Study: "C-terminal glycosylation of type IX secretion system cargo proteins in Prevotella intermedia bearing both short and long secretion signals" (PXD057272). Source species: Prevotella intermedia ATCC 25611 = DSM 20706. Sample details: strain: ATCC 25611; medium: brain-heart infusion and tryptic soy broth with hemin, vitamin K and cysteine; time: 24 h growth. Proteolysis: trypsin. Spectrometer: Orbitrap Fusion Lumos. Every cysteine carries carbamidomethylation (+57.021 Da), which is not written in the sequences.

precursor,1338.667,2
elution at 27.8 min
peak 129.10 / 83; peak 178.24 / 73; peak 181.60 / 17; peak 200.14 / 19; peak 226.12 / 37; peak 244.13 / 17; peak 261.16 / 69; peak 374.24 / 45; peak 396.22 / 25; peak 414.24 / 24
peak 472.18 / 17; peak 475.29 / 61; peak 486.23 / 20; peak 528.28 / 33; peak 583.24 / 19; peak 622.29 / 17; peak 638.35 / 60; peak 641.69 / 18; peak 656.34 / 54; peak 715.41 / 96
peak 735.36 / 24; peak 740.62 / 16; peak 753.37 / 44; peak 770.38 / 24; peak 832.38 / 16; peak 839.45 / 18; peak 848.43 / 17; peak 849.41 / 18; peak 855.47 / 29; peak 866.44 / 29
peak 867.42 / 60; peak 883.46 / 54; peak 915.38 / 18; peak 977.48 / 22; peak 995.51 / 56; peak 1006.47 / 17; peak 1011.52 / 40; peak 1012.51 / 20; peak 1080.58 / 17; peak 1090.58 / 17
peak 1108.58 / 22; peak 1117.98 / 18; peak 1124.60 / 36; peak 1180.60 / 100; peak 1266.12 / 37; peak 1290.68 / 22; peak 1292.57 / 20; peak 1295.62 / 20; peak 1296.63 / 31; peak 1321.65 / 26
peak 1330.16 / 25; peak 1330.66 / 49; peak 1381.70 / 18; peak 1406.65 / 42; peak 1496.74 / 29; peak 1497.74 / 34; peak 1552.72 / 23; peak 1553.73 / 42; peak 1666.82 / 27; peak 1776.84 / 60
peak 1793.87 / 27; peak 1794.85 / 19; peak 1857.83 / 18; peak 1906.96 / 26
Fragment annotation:
129.10	y1-H2O
244.13	y2-NH3
261.16	y2
374.24	y3
396.22	b4-H2O
414.24	b4
472.18	internal DNQN
475.29	y4
486.23	internal KDNQ
528.28	b5
638.35	y5
656.34	b6
735.36	y6-H2O
753.37	y6
770.38	b7
849.41	y7-H2O
855.47	a8
866.44	b8-NH3
867.42	y7
883.46	b8
995.51	y8
1011.52	b9
1124.60	b10
1180.60	y10
1295.62	y11
1296.63	y11 iso1
1330.16	parent-NH3(2+)
1330.66	parent-NH3(2+) iso1
1381.70	b12
1406.65	y12-NH3
1496.74	b13
1497.74	b13 iso1
1552.72	y13
1553.73	b14
1776.84	y15-NH3
1793.87	y15
1906.96	y16
Suggested sequence: GIKDNQNIQIEQDGQKNDYTLNK (prob. 0.99)
Chemical formula: C112H182N34O42; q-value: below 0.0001; Precursor neutral mass: 2675.319 Da